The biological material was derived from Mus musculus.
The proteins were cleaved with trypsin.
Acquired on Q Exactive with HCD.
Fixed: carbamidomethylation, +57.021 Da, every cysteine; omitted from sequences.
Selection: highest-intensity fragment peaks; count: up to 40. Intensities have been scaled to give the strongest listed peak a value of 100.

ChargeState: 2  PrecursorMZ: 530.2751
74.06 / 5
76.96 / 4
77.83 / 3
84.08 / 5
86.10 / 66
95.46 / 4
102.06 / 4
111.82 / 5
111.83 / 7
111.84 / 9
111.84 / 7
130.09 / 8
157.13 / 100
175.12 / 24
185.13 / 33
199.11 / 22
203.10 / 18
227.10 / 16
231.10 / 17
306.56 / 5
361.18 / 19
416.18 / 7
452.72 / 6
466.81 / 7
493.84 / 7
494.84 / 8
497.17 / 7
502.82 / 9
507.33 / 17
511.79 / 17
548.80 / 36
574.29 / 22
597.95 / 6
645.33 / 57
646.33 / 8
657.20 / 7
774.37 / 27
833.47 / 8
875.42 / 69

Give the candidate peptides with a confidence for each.
AITEANVADR, confident, 99%

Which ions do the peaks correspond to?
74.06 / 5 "imm T"
76.96 / 4 "unassigned"
77.83 / 3 "unassigned"
84.08 / 5 "unassigned"
86.10 / 66 "imm L/I"
95.46 / 4 "unassigned"
102.06 / 4 "imm E"
111.82 / 5 "unassigned"
111.83 / 7 "unassigned"
111.84 / 9 "unassigned"
111.84 / 7 "unassigned"
130.09 / 8 "unassigned"
157.13 / 100 "a2"
175.12 / 24 "y1"
185.13 / 33 "b2"
199.11 / 22 "unassigned"
203.10 / 18 "int TE-CO"
227.10 / 16 "unassigned"
231.10 / 17 "int TE"
306.56 / 5 "unassigned"
361.18 / 19 "y3"
416.18 / 7 "int TEAN"
452.72 / 6 "unassigned"
466.81 / 7 "unassigned"
493.84 / 7 "unassigned"
494.84 / 8 "unassigned"
497.17 / 7 "unassigned"
502.82 / 9 "unassigned"
507.33 / 17 "unassigned"
511.79 / 17 "unassigned"
548.80 / 36 "unassigned"
574.29 / 22 "y5"
597.95 / 6 "unassigned"
645.33 / 57 "y6"
646.33 / 8 "unassigned"
657.20 / 7 "unassigned"
774.37 / 27 "y7"
833.47 / 8 "unassigned"
875.42 / 69 "y8"

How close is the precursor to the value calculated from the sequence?
The calculated value is m/z 530.2751, and the resulting error is 0.0 ppm.